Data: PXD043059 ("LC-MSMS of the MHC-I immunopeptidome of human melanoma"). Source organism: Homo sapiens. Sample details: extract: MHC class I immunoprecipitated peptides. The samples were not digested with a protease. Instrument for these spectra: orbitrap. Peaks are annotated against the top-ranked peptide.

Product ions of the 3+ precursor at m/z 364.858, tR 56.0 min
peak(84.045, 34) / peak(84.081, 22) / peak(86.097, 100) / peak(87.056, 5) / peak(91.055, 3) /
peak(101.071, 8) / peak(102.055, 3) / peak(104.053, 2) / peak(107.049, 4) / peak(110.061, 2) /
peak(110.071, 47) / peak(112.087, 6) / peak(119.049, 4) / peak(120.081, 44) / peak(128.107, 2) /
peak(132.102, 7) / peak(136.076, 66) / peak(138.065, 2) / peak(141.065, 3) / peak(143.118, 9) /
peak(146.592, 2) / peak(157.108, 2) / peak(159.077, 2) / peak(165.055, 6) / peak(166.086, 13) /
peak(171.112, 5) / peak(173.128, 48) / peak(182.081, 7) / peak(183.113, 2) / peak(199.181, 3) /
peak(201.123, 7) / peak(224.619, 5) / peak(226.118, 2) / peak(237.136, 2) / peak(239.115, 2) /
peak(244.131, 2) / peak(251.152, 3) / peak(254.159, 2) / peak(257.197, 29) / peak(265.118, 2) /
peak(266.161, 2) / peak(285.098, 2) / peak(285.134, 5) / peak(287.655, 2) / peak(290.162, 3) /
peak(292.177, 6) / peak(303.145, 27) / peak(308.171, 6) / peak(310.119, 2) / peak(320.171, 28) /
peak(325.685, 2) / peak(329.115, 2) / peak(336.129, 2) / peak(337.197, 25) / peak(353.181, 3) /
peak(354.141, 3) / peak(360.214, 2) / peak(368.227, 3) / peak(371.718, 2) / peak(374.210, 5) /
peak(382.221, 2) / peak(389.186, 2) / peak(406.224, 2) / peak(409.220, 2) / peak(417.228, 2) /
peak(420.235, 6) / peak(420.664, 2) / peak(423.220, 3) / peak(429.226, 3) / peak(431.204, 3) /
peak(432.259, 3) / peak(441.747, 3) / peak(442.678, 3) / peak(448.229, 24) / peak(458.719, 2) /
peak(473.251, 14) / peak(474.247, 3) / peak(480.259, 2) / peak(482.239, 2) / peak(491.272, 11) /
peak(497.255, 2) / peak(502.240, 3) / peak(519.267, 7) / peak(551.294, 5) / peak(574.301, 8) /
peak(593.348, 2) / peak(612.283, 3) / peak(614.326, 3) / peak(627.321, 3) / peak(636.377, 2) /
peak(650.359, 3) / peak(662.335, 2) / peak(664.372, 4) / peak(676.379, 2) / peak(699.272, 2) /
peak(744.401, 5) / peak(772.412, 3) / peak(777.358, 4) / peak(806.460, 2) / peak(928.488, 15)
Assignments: 166.086 -> y1; 303.145 -> y2; 473.251 -> y4; 574.301 -> y5; 287.655 -> y5++; 320.171 -> b2; 448.229 -> b3; 224.619 -> b3++; 519.267 -> b4; 285.134 -> y2-H2O; 627.321 -> y6-H2O; 431.204 -> b3-NH3; 502.240 -> b4-NH3; 772.412 -> b7-H2O; 292.177 -> a2; 420.235 -> a3; 491.272 -> a4; 141.065 -> TG-H2O internal; 143.118 -> GL-CO internal; 159.077 -> TG internal; 171.112 -> GL internal; 251.152 -> LH internal; 308.171 -> GLH internal; 409.220 -> TGLH internal; 84.045 -> immonium Q-NH3; 86.097 -> immonium L/I; 101.071 -> immonium Q; 110.071 -> immonium H; 112.087 -> immonium R-NH3; 120.081 -> immonium F; 136.076 -> immonium Y
Candidates:
#1 RYQATGLHF - high
Formula: C50H73N15O13; Cleavages seen: 6 of 8; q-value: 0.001; Protein match: Ras GTPase-activating-like protein IQGAP3 (IQGAP3, Q86VI3); Precursor neutral mass: 1091.552 Da; Order not fixed by the main ion series: R1-Y2, G6-L7